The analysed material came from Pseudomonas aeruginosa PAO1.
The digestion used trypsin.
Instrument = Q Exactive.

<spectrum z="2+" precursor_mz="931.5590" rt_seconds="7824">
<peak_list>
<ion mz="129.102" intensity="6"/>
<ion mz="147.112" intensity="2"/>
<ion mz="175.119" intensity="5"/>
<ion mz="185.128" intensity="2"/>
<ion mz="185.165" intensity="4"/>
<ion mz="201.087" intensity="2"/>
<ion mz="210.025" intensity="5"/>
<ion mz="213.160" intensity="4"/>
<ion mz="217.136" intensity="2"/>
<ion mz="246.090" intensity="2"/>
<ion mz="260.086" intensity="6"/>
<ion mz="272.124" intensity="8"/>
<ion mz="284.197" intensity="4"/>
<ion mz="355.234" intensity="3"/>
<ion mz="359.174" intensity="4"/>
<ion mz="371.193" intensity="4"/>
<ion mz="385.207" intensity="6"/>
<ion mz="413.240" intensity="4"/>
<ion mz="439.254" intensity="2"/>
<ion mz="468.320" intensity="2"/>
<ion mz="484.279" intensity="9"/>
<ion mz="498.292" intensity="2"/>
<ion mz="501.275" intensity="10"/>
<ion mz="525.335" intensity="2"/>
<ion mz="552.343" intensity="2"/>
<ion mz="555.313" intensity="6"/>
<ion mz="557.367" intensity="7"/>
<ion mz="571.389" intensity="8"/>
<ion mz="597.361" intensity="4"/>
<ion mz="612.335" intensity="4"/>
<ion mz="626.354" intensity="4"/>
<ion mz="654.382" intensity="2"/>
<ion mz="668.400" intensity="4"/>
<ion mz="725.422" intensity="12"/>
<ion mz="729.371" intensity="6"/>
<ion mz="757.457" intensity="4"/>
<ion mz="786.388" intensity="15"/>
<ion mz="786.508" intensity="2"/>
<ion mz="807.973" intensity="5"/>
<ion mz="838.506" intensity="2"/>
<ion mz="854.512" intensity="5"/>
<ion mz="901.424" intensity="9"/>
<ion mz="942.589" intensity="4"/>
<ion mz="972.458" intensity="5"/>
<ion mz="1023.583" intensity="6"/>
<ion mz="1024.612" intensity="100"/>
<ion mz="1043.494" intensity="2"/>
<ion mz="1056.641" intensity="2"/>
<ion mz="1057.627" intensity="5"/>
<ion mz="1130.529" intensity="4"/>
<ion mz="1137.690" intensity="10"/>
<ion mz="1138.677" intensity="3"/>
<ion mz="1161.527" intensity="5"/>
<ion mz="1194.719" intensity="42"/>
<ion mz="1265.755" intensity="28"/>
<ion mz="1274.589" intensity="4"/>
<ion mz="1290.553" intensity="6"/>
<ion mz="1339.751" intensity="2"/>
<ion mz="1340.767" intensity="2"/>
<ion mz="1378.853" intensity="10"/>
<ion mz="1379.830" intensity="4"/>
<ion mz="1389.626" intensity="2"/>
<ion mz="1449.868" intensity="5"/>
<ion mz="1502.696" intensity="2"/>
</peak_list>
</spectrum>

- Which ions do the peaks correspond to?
  1024.612 y10 | 1194.719 y12 | 1265.755 y13 | 725.422 b8 | 1137.690 y11 | 1378.853 y14 | 484.279 b5 | 272.124 internal-AEA | 571.389 y5 | 385.207 internal-AEAL | 175.119 y1 | 1449.868 y15 | 597.361 b6 | 213.160 b2 | 284.197 b3 | 668.400 b7 | 371.193 internal-VAEA | 185.165 a2 | 413.240 b4 | 757.457 y7 | 355.234 internal-LAGL | 201.087 internal-AE | 838.506 b9 | 185.128 internal-AL

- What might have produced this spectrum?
  LVAEALAGLPGLADLVALR (prob. 0.99)

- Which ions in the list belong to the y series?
  y1, y5, y7, y10, y11, y12, y13, y14 and y15.

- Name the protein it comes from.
  Pyochelin synthetase PchF (pchF, Q9HWG4), residues 1685 to 1703.

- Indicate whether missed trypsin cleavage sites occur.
  Zero missed sites.